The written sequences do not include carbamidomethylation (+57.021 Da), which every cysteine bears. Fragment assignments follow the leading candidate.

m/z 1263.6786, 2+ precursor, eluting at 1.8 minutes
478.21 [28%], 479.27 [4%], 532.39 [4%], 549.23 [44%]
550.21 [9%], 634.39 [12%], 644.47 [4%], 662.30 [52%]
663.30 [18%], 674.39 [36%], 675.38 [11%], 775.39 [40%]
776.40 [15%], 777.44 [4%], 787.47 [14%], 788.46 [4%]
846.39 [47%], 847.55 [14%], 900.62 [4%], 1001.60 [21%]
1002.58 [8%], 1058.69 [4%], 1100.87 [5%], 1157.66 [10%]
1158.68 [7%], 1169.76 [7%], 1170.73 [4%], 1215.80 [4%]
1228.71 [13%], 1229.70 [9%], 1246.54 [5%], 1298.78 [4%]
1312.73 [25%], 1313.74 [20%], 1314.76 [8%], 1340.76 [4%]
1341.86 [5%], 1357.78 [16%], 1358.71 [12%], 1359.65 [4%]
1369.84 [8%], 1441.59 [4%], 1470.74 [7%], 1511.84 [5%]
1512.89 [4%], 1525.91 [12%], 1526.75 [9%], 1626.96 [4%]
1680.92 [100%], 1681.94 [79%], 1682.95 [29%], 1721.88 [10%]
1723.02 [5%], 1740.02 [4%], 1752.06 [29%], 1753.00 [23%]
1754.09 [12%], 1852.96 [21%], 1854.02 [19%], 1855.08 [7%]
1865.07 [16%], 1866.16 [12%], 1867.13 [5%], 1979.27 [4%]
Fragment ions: y7 at 674.39, y8 at 787.47, y9 at 900.62, y10 at 1001.60, y12 at 1157.66, y13 at 1228.71, y14 at 1357.78, y15 at 1470.74, y17 at 1680.92, y18 at 1752.06, y19 at 1865.07, b4 at 478.21, b5 at 549.23, b6 at 662.30, b7 at 775.39, b8 at 846.39, b11 at 1169.76, b12 at 1298.78, b13 at 1369.84, b15 at 1525.91, b16 at 1626.96, b17 at 1740.02, b18 at 1852.96, y14-NH3 at 1340.76, b5-NH3 at 532.39, b6-H2O at 644.47, b17-H2O at 1721.88, a6 at 634.39, b4+i at 479.27, b5+i at 550.21, b6+i at 663.30, y7+i at 675.38, b7+i at 776.40, y8+i at 788.46, b8+i at 847.55, y10+i at 1002.58, y12+i at 1158.68, b11+i at 1170.73, y13+i at 1229.70, y14+i at 1358.71, b15+i at 1526.75, y17+i at 1681.94, y18+i at 1753.00, b18+i at 1854.02, y19+i at 1866.16
Ranked matches:
1. (-17.03)-QHNDAILAPLIEAGVTLLPNTSGAK (confidence 99%)
Modifications: cyclisation to pyroglutamate on the N-terminus; Molecular formula: C112H184N30O36; Error: -2.5 ppm; Bond coverage: 13 of 24; Residues whose order the peaks leave open: Q1-D4, P9-L10, G14-V15, P19-K25

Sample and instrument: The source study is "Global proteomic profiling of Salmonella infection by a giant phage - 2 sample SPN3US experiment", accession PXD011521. Protease used: trypsin. The spectra were recorded on LTQ Orbitrap Velos. Fragment masses are of low resolution, good to about 0.5 m/z.